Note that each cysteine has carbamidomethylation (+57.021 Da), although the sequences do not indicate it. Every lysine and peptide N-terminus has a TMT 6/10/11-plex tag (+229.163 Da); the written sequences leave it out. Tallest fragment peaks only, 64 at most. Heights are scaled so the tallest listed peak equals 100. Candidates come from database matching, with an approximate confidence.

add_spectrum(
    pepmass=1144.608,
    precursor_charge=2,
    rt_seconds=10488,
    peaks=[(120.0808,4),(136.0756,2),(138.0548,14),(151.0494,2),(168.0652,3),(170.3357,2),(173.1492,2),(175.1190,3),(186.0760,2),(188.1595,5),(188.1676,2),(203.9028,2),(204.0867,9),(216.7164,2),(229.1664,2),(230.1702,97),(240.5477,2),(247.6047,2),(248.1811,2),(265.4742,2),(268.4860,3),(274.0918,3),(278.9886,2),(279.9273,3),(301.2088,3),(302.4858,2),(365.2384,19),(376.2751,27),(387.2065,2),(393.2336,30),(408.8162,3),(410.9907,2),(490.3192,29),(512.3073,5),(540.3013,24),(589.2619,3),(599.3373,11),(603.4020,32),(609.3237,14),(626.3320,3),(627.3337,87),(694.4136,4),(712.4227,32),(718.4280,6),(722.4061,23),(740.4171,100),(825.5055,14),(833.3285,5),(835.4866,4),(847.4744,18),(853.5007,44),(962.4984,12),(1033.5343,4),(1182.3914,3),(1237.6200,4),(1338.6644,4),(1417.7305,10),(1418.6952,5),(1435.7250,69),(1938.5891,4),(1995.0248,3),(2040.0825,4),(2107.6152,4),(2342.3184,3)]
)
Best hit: YFSLIPTGFADEDINK (good, 90%)
PTMs: only the fixed ones; Chemical formula: C101[13C]8H164N20[15N]2O31; Intensity explained: 85%; Species: Homo sapiens
Peaks accounted for: 376.2751: y1 | 490.3192: y2 | 603.4020: y3 | 718.4280: y4 | 847.4744: y5 | 962.4984: y6 | 1033.5343: y7 | 1237.6200: y9 | 1338.6644: y10 | 1435.7250: y11 | 393.2336: b1 | 540.3013: b2 | 627.3337: b3 | 740.4171: b4 | 853.5007: b5 | 1418.6952: y11-NH3 | 609.3237: b3-H2O | 722.4061: b4-H2O | 835.4866: b5-H2O | 365.2384: a1 | 512.3073: a2 | 599.3373: a3 | 712.4227: a4 | 825.5055: a5 | 589.2619: internal-PTGFAD | 120.0808: imm(F) | 136.0756: imm(Y) | 230.1702: tag ion

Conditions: The sample analysed here came from Homo sapiens. Conditions of this sample: material: lung tissue; clinical group: never-smoker lung adenocarcinoma without EGFR or ALK alteration; extract: tryptic peptides, high-pH reversed-phase fraction, global proteome; fraction: 12. For digestion, trypsin was used. Which instrument and fragmentation? Q Exactive and HCD.